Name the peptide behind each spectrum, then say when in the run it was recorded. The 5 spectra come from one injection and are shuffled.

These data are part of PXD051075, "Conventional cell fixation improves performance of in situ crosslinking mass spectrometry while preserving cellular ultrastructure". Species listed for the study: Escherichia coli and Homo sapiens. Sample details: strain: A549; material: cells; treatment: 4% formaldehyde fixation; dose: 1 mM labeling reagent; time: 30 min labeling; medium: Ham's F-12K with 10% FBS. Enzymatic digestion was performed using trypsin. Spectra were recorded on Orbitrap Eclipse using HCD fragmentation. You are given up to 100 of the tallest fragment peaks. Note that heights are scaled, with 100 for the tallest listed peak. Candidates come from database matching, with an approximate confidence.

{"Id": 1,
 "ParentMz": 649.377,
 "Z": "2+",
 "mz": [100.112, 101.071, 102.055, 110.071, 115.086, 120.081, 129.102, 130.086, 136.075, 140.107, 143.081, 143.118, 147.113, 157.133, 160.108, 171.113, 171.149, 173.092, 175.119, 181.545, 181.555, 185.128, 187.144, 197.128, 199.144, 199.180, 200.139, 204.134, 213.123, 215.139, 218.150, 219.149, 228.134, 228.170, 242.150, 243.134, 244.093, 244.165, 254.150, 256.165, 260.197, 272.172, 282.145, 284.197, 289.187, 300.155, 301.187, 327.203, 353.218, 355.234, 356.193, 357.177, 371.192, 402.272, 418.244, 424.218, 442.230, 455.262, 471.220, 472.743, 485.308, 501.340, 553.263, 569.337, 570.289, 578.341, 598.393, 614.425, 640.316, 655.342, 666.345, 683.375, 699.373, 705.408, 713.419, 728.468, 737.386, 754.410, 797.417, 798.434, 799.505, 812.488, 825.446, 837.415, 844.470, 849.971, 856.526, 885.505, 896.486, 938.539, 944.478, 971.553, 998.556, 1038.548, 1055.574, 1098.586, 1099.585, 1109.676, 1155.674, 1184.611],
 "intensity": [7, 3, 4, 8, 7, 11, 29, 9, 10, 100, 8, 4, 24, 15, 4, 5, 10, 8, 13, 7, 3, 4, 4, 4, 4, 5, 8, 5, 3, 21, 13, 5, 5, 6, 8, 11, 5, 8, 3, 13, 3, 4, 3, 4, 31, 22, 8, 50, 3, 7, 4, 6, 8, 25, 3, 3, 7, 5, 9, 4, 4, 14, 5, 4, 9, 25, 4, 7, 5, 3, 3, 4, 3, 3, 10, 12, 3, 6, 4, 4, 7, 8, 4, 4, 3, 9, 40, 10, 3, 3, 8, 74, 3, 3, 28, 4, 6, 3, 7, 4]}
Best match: AAK[+56.0262]DGANIVIAAK - 90%
Labelled peaks: 971.553 [y10]; 327.203 [b3]; 856.526 [y9]; 289.187 [y3]; 129.102 [y1-H2O]; 402.272 [y4]; 578.341 [y11++]; 147.113 [y1]; 501.340 [y5]; 256.165 [internal-IAA]; 218.150 [y2]; 728.468 [y7]; 570.289 [b6]; 130.086 [y1-NH3]; 200.139 [y2-H2O]; 371.192 [internal-AK[+56.0262]D]; 143.081 [b2]; 115.086 [a2]; 799.505 [y8]; 614.425 [y6]; 1155.674 [y11]; 355.234 [internal-VIAA]; 442.230 [b4]; 357.177 [internal-K[+56.0262]DG]; 244.093 [internal-DGA]; 553.263 [b6-NH3]; 797.417 [b8]; 569.337 [y11-H2O++]; 284.197 [internal-VIA]; 356.193 [internal-GANI]; 424.218 [b4-H2O]; 896.486 [b9]
tR = 74.0 min

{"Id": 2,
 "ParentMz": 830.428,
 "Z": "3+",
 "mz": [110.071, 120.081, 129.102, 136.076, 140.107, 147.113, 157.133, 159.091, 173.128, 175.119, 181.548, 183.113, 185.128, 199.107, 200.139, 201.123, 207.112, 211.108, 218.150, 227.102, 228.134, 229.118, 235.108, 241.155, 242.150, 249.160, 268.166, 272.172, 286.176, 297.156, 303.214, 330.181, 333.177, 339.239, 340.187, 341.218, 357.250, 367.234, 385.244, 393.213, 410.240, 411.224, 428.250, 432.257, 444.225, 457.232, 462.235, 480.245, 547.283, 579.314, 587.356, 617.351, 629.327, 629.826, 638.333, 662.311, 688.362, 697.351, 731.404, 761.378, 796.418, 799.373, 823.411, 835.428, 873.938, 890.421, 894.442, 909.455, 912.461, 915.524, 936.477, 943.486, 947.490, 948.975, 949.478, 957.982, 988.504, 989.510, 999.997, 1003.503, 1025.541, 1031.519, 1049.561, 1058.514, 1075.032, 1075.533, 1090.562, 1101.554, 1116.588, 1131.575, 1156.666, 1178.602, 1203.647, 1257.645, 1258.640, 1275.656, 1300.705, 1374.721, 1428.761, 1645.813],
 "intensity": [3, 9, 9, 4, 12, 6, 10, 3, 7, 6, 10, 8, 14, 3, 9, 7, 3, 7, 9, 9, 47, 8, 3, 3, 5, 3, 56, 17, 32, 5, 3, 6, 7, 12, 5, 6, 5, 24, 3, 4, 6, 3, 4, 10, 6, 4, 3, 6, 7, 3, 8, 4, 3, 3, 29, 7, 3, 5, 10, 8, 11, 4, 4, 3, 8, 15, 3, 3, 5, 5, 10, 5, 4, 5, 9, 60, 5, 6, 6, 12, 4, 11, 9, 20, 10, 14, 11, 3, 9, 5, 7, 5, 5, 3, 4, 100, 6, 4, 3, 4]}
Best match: LNISFPATGC[+57.0215]QK[+56.0262]LIEVDDERK - 90%
Labelled peaks: 957.982 [y16++]; 228.134 [b2]; 890.421 [y7]; 1075.533 [y18++ iso1]; 1003.503 [y8]; 1031.519 [y17++]; 432.257 [y3]; 1075.032 [y18++]; 200.139 [a2]; 949.478 [y16-NH3++]; 129.102 [y1-H2O]; 120.081 [immonium F]; 1116.588 [y9]; 873.938 [y14++]; 761.378 [y6]; 662.311 [y5]; 211.108 [b2-NH3]; 547.283 [y4]; 410.240 [b4-H2O]; 1300.705 [y10]; 341.218 [b3]; 147.113 [y1]; 1131.575 [y19++]; 948.975 [y16-H2O++]; 457.232 [internal-IEVD]; 823.411 [y13++]; 428.250 [b4]; 1645.813 [y13]; 411.224 [b4-NH3]; 1428.761 [y11]; 303.214 [y2]; 909.455 [y15++]; 462.235 [internal-NISF]
tR = 135.8 min

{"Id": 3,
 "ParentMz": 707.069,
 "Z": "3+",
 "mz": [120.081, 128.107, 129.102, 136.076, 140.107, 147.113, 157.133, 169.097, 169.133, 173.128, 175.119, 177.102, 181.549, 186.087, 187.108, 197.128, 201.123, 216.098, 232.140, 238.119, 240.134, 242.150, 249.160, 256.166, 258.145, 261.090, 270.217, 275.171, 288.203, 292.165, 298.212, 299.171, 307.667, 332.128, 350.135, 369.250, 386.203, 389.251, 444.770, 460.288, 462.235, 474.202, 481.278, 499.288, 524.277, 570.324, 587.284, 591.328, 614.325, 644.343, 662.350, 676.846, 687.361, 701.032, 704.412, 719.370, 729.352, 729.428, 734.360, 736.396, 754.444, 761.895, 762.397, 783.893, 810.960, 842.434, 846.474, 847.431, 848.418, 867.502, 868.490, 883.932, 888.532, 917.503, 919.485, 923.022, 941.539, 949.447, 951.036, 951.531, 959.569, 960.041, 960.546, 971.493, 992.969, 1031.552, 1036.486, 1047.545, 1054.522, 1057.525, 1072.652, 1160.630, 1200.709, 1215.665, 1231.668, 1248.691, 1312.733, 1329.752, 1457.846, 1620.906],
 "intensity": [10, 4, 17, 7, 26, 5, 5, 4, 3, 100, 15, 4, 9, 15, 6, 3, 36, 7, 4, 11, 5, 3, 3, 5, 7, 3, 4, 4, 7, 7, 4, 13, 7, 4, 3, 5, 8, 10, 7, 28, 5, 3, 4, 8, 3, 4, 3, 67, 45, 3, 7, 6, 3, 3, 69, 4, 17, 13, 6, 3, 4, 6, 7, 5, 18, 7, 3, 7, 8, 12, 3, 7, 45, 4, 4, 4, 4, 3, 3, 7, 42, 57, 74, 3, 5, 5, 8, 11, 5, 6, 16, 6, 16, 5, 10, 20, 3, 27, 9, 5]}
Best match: TVGQLYKEQLAK[+56.0262]LMATLR - 90%
Labelled peaks: 173.128 [a2]; 960.546 [y16++ iso1]; 704.412 [y6]; 591.328 [y5]; 960.041 [y16++]; 888.532 [y7]; 959.569 [y8]; 201.123 [b2]; 460.288 [y4]; 1329.752 [y11]; 810.960 [y13++]; 1200.709 [y10]; 1072.652 [y9]; 175.119 [y1]; 186.087 [internal-GQ]; 299.171 [internal-GQL]; 729.428 [y12++]; 867.502 [y14++]; 1047.545 [b9]; 389.251 [y3]; 1231.668 [b11]; 1457.846 [y12]; 499.288 [b5]; 386.203 [b4]; 444.770 [y7++]; 136.076 [immonium Y]; 951.531 [y16-NH3++]; 258.145 [b3]; 288.203 [y2]; 292.165 [internal-YK]; 662.350 [b6]; 1160.630 [b10]; 256.166 [internal-AK[+56.0262]]; 240.134 [b3-H2O]; 369.250 [internal-LAK[+56.0262]]; 462.235 [internal-GQLY]; 1620.906 [y13]; 298.212 [internal-K[+56.0262]L]; 481.278 [b5-H2O]; 919.485 [b8]; 923.022 [y15-NH3++]; 270.217 [internal-K[+56.0262]L-CO]; 951.036 [y16-H2O++]; 242.150 [internal-QL]; 644.343 [b6-H2O]; 1312.733 [y11-NH3]; 524.277 [b9++]
tR = 169.6 min

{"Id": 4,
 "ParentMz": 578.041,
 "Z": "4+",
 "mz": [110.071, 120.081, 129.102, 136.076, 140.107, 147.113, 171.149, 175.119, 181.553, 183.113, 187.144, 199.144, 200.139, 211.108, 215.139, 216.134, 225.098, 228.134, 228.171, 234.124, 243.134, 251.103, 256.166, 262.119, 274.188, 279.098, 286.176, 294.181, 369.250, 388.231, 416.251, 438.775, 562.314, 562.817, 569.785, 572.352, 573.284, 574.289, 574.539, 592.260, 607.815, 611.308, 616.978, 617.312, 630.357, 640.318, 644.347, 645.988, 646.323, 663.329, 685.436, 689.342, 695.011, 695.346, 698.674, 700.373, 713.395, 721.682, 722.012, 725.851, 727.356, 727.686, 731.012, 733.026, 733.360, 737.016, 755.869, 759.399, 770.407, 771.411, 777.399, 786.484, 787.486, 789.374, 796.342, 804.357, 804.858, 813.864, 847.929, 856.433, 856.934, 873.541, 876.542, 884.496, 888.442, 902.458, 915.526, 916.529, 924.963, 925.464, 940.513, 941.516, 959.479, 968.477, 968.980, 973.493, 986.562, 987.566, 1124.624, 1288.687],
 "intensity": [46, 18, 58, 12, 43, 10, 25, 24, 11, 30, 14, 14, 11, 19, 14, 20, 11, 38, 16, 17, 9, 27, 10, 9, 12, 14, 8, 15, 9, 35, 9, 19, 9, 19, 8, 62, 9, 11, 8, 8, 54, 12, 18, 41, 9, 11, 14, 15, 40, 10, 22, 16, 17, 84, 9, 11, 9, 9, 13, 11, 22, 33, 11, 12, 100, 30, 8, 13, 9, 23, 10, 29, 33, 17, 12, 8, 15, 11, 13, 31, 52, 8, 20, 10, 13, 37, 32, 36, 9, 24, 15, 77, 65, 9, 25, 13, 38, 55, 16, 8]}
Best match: LNFSHGTHEYHAETIK[+56.0262]NVR - 90%
Labelled peaks: 572.352 [y4]; 110.071 [immonium H]; 986.562 [y8]; 228.134 [b2]; 916.529 [y7 iso1]; 388.231 [y3]; 915.526 [y7]; 786.484 [y6]; 175.119 [y1]; 685.436 [y5]; 211.108 [b2-NH3]; 120.081 [immonium F]; 274.188 [y2]; 136.076 [immonium Y]; 200.139 [a2]; 562.314 [y9++]
tR = 63.9 min

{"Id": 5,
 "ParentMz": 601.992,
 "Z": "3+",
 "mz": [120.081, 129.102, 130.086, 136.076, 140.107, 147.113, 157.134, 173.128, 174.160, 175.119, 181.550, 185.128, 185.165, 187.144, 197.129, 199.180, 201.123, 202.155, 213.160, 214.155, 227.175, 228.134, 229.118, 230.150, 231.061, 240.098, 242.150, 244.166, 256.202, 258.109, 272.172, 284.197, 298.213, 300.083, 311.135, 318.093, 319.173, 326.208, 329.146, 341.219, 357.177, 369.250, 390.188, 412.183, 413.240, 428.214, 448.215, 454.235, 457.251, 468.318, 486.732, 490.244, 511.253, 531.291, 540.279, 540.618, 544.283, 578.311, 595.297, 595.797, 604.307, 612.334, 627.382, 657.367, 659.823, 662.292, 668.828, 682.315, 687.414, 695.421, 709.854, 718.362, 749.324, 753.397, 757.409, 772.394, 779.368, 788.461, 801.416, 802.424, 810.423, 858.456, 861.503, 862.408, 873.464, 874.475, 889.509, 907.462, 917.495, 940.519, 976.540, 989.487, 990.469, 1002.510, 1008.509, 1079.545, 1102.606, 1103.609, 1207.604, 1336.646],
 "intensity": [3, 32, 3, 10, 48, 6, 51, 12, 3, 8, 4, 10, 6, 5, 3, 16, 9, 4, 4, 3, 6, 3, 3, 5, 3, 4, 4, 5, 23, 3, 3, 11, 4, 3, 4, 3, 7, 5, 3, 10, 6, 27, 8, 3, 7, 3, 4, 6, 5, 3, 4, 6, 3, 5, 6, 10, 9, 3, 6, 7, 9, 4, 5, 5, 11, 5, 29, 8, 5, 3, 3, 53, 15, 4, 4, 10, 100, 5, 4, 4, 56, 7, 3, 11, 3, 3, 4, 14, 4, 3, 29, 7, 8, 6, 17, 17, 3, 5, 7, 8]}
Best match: AIK[+56.0262]VEQATKPSFESGR - 90%
Labelled peaks: 779.368 [y7]; 810.423 [y14++]; 718.362 [y13++]; 157.134 [a2]; 668.828 [y12++]; 369.250 [b3]; 256.202 [internal-K[+56.0262]V-CO]; 1008.509 [y9]; 1079.545 [y10]; 907.462 [y8]; 284.197 [internal-K[+56.0262]V]; 659.823 [y12-H2O++]; 540.618 [y14+++]; 185.128 [b2]; 604.307 [y11++]; 201.123 [internal-VE-CO]; 175.119 [y1]; 390.188 [y7++]; 682.315 [y6]; 1336.646 [y12]; 319.173 [y3]; 858.456 [y15-NH3++]; 595.797 [y11-NH3++]; 1207.604 [y11]; 413.240 [internal-K[+56.0262]VE]; 357.177 [internal-VEQ]; 595.297 [y11-H2O++]; 454.235 [y8++]; 540.279 [y10++]; 230.150 [internal-TK]; 448.215 [y4]; 801.416 [y14-H2O++]; 202.155 [internal-TK-CO]; 311.135 [internal-EQA-H2O]; 298.213 [internal-IK[+56.0262]]; 240.098 [internal-EQ-H2O]; 120.081 [immonium F]; 258.109 [internal-EQ]; 428.214 [internal-VEQA]; 229.118 [internal-VE]; 329.146 [internal-EQA]; 468.318 [b4]; 709.854 [y13-NH3++]; 578.311 [y15+++]
tR = 64.4 min